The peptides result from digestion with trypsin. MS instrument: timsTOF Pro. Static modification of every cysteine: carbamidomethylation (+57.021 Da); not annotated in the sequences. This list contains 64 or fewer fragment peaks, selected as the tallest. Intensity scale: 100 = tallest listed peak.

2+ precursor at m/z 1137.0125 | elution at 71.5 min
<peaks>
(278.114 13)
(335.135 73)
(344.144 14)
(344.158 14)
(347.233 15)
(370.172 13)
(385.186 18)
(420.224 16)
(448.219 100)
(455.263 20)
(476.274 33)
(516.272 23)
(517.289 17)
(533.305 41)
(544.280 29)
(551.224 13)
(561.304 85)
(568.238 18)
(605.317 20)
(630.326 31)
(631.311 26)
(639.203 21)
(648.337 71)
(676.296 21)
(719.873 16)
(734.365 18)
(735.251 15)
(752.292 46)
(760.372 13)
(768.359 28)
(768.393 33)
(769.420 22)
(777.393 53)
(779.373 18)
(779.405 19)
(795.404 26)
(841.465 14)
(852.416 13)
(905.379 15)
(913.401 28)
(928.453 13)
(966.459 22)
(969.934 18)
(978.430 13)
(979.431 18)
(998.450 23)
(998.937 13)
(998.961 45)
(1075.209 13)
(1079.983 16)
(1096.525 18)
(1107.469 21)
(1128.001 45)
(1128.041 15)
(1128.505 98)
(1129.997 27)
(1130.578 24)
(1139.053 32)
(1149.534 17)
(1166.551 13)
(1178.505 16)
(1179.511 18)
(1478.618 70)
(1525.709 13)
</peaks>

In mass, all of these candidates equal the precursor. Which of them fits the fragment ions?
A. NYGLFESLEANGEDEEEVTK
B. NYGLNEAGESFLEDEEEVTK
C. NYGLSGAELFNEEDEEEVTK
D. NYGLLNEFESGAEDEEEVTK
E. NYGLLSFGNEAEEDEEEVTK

Option E, NYGLLSFGNEAEEDEEEVTK.

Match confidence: 99%
Ions assigned:
m/z 278.114: b(2)
m/z 335.135: b(3)
m/z 347.233: y(3)
m/z 420.224: a(4)
m/z 448.219: b(4)
m/z 476.274: y(4)
m/z 533.305: a(5)
m/z 544.280: b(5)-17
m/z 561.304: b(5)
m/z 605.317: y(5)
m/z 630.326: b(6)-18
m/z 631.311: b(6)-17
m/z 648.337: b(6)
m/z 734.365: y(6)
m/z 777.393: b(7)-18
m/z 795.404: b(7)
m/z 852.416: b(8)
m/z 913.401: y(16)^2
m/z 966.459: b(9)
m/z 969.934: y(17)^2
m/z 978.430: y(8)
m/z 998.450: y(18)^2
m/z 998.961: y(18)^2 iso1
m/z 1079.983: y(19)^2
m/z 1107.469: y(9)
m/z 1128.001: prec-18^2
m/z 1128.505: prec-17^2
m/z 1149.534: b(11)-17
m/z 1166.551: b(11)
m/z 1178.505: y(10)
m/z 1179.511: y(10) iso1
m/z 1478.618: y(13)